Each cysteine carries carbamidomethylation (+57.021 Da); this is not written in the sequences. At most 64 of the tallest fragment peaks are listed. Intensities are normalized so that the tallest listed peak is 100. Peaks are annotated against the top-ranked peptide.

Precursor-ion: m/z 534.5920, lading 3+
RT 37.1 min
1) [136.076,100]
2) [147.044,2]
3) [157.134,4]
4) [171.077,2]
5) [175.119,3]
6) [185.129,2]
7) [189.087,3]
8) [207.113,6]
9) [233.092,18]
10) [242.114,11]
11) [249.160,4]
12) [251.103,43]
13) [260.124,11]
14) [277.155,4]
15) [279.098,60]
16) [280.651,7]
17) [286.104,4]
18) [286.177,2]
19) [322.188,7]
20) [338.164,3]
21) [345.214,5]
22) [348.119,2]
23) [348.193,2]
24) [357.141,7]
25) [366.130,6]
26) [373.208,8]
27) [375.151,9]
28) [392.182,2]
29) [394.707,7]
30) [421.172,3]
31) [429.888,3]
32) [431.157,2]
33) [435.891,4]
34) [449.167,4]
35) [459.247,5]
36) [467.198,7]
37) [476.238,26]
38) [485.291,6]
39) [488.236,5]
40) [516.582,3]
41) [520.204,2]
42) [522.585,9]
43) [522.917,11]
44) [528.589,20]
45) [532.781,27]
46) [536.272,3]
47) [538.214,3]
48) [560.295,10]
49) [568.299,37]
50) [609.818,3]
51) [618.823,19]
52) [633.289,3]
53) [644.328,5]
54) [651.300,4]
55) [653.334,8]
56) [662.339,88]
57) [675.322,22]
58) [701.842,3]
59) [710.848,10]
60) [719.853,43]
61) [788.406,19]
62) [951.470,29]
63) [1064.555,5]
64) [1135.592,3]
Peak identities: {"136.076": "Y immonium", "662.339": "y11 2+", "279.098": "b2", "719.853": "y12 2+", "251.103": "a2", "568.299": "y9 2+", "951.470": "y7", "532.781": "y8 2+", "476.238": "y7 2+", "675.322": "y5", "528.589": "precursor-H2O 3+", "618.823": "y10 2+", "788.406": "y6", "260.124": "internal STA", "242.114": "internal STA-H2O", "560.295": "y4", "710.848": "y12-H2O 2+", "375.151": "internal DSTA", "653.334": "y11-H2O 2+", "373.208": "internal STAI", "280.651": "y4 2+", "394.707": "y6 2+", "322.188": "y2", "366.130": "b3", "459.247": "y3", "1064.555": "y8", "651.300": "b6", "249.160": "internal IY-CO", "449.167": "b4-H2O", "277.155": "internal IY", "157.134": "internal AI-CO", "175.119": "y1", "538.214": "b5", "609.818": "y10-H2O 2+", "189.087": "internal ST", "633.289": "b6-H2O", "338.164": "y5 2+", "1135.592": "y9", "520.204": "b5-H2O", "171.077": "internal ST-H2O", "348.119": "b3-H2O", "348.193": "internal AIY", "185.129": "internal AI", "286.177": "internal TAI", "392.182": "internal YLD"}
Proposed peptide: YDSTAIYLDTHFR, very high, 99%
Modifications: none
Formula: C73H104N18O23
Precursor error: +1.2 ppm
Explained intensity: 87%
Observed mass: 1600.754 Da
Order not shown by the fragments: none

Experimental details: Recorded for this sample: run type: standard. Spectra were acquired by HCD fragmentation. Origin: chemical peptide synthesis.